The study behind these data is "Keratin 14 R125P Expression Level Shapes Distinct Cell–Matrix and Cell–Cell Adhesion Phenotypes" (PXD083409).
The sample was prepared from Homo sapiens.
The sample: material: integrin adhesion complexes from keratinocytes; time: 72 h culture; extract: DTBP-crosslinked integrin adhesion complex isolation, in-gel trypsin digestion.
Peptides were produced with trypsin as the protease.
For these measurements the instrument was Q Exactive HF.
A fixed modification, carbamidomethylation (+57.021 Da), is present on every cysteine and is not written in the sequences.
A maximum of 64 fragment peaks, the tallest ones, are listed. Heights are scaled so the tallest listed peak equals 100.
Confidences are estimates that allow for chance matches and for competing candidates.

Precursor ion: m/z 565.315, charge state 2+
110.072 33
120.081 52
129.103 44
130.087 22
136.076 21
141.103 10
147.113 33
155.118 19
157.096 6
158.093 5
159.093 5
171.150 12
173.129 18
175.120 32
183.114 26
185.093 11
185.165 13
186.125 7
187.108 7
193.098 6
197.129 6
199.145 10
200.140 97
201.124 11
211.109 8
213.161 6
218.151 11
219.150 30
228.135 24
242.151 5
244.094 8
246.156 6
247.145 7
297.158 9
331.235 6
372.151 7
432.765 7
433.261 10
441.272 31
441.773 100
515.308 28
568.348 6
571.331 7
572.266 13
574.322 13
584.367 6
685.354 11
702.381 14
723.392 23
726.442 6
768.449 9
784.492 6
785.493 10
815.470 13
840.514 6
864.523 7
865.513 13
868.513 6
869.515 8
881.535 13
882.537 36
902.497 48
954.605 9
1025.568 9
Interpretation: NLSLQNEIAK (prob. 99%)
Modified residues: none | Molecular formula: C48H84N14O17 | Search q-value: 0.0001 | Source protein: Plakophilin-2 (PKP2, Q99959) | Residues: 759-768 | Taxon: Homo sapiens | Measured neutral mass: 1128.615 Da
Fragment matches:
110.072 33 [unassigned]
120.081 52 [unassigned]
129.103 44 [y1-H2O]
130.087 22 [y1-NH3]
136.076 21 [unassigned]
141.103 10 [unassigned]
147.113 33 [y1]
155.118 19 [unassigned]
157.096 6 [unassigned]
158.093 5 [unassigned]
159.093 5 [unassigned]
171.150 12 [unassigned]
173.129 18 [unassigned]
175.120 32 [unassigned]
183.114 26 [unassigned]
185.093 11 [unassigned]
185.165 13 [unassigned]
186.125 7 [unassigned]
187.108 7 [unassigned]
193.098 6 [unassigned]
197.129 6 [unassigned]
199.145 10 [unassigned]
200.140 97 [a2]
201.124 11 [y2-NH3]
211.109 8 [b2-NH3]
213.161 6 [unassigned]
218.151 11 [y2]
219.150 30 [unassigned]
228.135 24 [b2]
242.151 5 [unassigned]
244.094 8 [unassigned]
246.156 6 [unassigned]
247.145 7 [unassigned]
297.158 9 [b3-H2O]
331.235 6 [y3]
372.151 7 [int(QNE)]
432.765 7 [unassigned]
433.261 10 [unassigned]
441.272 31 [unassigned]
441.773 100 [unassigned]
515.308 28 [unassigned]
568.348 6 [unassigned]
571.331 7 [unassigned]
572.266 13 [unassigned]
574.322 13 [y5]
584.367 6 [unassigned]
685.354 11 [y6-NH3]
702.381 14 [y6]
723.392 23 [unassigned]
726.442 6 [unassigned]
768.449 9 [unassigned]
784.492 6 [unassigned]
785.493 10 [unassigned]
815.470 13 [y7]
840.514 6 [unassigned]
864.523 7 [unassigned]
865.513 13 [unassigned]
868.513 6 [unassigned]
869.515 8 [unassigned]
881.535 13 [unassigned]
882.537 36 [unassigned]
902.497 48 [y8]
954.605 9 [unassigned]
1025.568 9 [unassigned]